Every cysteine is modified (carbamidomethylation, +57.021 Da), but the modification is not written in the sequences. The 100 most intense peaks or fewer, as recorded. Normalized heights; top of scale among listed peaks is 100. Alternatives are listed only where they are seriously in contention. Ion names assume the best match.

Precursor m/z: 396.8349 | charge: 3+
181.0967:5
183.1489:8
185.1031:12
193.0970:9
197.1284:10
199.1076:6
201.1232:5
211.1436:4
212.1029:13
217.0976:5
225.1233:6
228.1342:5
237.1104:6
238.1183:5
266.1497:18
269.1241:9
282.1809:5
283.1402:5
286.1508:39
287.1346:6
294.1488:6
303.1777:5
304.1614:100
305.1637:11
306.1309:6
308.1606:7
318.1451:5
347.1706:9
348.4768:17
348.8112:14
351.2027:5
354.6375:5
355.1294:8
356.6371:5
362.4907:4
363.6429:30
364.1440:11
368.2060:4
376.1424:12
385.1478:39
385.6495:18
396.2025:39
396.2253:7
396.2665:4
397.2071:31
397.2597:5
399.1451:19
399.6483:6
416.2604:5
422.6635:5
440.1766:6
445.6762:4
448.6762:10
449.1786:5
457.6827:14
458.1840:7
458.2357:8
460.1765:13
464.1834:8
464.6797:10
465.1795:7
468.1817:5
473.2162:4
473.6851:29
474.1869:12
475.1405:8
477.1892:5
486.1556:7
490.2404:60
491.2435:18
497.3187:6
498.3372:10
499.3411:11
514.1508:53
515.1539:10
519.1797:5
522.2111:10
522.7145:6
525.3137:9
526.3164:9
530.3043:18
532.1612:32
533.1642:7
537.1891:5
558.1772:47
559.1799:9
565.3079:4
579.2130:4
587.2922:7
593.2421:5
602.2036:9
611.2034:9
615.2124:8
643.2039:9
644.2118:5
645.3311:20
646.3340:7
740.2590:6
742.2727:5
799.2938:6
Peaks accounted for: 304.1614 [y2 +ER] | 490.2404 [y3 +W] | 587.2922 [y4 +P] | 294.1488 [y4^2+] | 363.6429 [y5^2+ +D(al)] | 199.1076 [b2 +TP] | 602.2036 [b5 +TYD(al)] | 286.1508 [y2-18] | 287.1346 [y2-17] | 473.2162 [y3-17] | 237.1104 [y3-17^2+] | 354.6375 [y5-18^2+] | 355.1294 [y5-17^2+] | 181.0967 [b2-18] | 305.1637 [y2 iso1] | 364.1440 [y5^2+ iso1] | 491.2435 [y3 iso1]
Rank 1: TPTYDPWER with an aluminium ion in place of three protons (+23.958 Da); the site is not settled
Reliability: 90%
Alternatives: none found
Source protein: Uncharacterized protein (CTHT_0025810, G0S681)
Protein positions: 30-38
Species: Chaetomium thermophilum

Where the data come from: The sample material stems from Thermochaetoides thermophila. The sample: material: purified mitochondrial complex I. The protein sample was treated with trypsin for digestion. Acquired on Orbitrap Fusion Lumos with HCD.